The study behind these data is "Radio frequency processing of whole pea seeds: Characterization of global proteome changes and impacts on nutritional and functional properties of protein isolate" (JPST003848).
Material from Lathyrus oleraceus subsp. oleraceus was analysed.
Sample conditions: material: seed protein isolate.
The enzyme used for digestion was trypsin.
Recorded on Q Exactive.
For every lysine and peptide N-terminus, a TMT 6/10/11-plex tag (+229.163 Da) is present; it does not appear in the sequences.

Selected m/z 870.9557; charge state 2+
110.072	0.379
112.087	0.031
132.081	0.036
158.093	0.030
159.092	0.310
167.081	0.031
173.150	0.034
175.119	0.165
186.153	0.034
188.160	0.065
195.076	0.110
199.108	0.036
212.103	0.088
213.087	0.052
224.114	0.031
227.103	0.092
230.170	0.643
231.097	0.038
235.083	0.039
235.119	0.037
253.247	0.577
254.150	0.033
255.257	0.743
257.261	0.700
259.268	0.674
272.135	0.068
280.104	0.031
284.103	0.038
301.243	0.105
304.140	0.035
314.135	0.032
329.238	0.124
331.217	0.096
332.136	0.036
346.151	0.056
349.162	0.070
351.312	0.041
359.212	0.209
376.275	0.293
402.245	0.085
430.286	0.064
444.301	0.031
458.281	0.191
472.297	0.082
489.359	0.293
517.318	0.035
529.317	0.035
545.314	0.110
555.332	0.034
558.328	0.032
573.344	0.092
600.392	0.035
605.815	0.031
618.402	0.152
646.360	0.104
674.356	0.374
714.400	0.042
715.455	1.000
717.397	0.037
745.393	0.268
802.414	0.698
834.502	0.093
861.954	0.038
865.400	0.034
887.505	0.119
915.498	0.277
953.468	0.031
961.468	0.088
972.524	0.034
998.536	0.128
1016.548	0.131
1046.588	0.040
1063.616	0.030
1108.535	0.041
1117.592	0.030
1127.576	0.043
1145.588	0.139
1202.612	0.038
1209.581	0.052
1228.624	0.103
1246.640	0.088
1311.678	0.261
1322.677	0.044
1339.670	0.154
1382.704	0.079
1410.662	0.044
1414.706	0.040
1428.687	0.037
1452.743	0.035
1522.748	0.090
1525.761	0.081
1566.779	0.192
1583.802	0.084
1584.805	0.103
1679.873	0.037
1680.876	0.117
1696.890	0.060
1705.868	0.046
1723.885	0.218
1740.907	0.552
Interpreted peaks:
112.09 imm R-NH3
158.09 y1-NH3
175.12 y1
230.17 whole tag
272.14 y2-NH3
331.22 a1
359.21 b1
402.25 y3
444.30 a2
472.30 b2
555.33 b3-H2O
573.34 b3
861.95 prec-H2O++
1311.68 a10
1339.67 b10
1382.70 y12
1452.74 b11
1740.91 prec
Best hit: ELTFPGSVQEINR with a sodium ion in place of a proton (+21.982 Da); the site is not settled [0.30]
Measured neutral mass: 1739.897 Da